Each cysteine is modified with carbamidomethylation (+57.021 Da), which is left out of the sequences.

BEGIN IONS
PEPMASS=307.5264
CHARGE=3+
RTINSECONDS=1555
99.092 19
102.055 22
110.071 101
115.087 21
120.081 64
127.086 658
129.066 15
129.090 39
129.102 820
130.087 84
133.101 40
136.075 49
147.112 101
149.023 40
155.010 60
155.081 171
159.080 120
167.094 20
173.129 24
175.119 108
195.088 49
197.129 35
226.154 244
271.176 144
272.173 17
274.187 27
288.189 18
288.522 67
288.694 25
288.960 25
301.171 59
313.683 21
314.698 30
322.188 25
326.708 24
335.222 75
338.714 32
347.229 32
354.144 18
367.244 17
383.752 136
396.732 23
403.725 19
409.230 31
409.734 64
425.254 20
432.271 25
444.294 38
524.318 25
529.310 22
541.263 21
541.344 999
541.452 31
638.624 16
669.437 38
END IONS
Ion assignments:
175.12: y1
274.19: y2
444.29: y4
541.34: y5
271.18: y5 2+
669.44: y6
335.22: y6 2+
383.75: y7 2+
432.27: y8 2+
288.52: y8 3+
155.08: b2
524.32: y5-NH3
326.71: y6-NH3 2+
127.09: a2
226.15: int. PK
Suggested sequence: GPPKPGIVR [99%]
Mods: none | Elemental formula: C42H73N13O10 | Monoisotopic mass: 919.5603 Da | Intensity explained: 55% | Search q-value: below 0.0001 | Observed mass: 919.557 Da | Order not shown by the fragments: G6-I7

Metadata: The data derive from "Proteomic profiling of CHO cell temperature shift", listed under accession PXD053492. The sample was prepared from Cricetulus griseus. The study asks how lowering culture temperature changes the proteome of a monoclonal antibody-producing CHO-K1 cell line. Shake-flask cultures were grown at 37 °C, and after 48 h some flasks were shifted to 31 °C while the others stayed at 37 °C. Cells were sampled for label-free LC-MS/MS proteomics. Experimental condition: strain: CHO-K1 (monoclonal antibody producing); material: cells; medium: SFM-II; treatment: 37 °C (no shift). Peptides were generated by digestion with trypsin. Mass spectrometer Orbitrap Eclipse, fragmentation HCD.